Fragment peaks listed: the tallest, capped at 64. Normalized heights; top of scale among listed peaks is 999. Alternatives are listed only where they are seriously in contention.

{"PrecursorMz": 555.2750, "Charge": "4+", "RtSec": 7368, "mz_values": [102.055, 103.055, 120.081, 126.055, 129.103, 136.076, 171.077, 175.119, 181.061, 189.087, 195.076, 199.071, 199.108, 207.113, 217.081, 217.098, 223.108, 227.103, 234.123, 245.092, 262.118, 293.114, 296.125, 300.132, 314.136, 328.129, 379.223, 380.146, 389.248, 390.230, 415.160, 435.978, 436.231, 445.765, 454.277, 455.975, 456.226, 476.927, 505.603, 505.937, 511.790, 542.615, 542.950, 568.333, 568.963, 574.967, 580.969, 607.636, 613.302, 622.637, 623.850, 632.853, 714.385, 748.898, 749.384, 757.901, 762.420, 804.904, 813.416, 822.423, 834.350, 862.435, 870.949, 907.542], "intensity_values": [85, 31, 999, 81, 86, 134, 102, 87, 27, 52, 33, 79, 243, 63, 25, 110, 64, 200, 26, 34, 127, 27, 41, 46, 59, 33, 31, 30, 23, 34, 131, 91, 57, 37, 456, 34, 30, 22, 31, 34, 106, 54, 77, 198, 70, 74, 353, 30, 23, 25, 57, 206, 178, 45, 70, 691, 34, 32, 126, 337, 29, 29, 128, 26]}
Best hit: ESFNPESYELDKSFRLTR (firm, 99%)
Elemental formula: C98H148N26O33 | Calculated monoisotopic mass: 2217.0702 Da | Precursor mass error: +0.3 ppm | Share of listed intensity explained: 79% | Organism: Homo sapiens | Observed mass: 2217.071 Da
Peak annotations: a_1 102.055; imm(F) 120.081; imm(Y) 136.076; y_1 175.119; a_2 189.087; b_2-H2O 199.071; int. PE-CO 199.108; b_2 217.081; int. PE 227.103; int. FN-CO 234.123; int. FN 262.118; int. YE 293.114; int. PES-H2O 296.125; int. PES 314.136; y_9^3 379.223; int. ESY 380.146; y_3 389.248; y_6^2 390.230; y_7-NH3^2 445.765; y_7^2 454.277; y_12^3 505.603; y_12^3 13C 505.937; y_8^2 511.790; y_9^2 568.333; y_14^3 580.969; y_10-H2O^2 623.850; y_10^2 632.853; y_11^2 714.385; y_12-H2O^2 748.898; y_12-NH3^2 749.384; y_12^2 757.901; y_6-NH3 762.420; y_13-H2O^2 813.416; y_13^2 822.423; y_14-NH3^2 862.435; y_14^2 870.949; y_7 907.542

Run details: This one is from Homo sapiens. Sample details: material: peripheral blood mononuclear cells; treatment: inflammatory stimulation plus dexamethasone; extract: cytoplasmic proteins. The protease here was trypsin. The spectra were recorded with HCD fragmentation.